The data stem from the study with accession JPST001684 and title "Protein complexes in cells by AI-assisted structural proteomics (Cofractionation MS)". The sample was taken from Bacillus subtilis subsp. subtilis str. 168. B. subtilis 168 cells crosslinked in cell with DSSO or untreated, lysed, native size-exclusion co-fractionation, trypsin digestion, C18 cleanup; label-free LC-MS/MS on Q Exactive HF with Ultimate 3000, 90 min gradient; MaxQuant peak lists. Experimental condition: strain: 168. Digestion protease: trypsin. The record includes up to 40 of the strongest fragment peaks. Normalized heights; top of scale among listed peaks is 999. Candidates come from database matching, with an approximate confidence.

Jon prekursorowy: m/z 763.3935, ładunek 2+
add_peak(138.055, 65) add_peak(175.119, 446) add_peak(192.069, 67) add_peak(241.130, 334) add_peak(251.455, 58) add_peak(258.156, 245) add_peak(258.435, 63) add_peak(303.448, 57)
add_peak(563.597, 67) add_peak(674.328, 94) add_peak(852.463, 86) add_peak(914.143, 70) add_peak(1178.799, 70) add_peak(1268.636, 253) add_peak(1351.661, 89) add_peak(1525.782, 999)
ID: TRPIESPAPGVMDR (tentative, 60%) or none of these (tentative, 40%)
Ion assignments:
precursor 1525.782
y1 175.119
b2-NH3 241.130
y12 1268.636
b2 258.156
y6 674.328
b13 1351.661
b8 852.463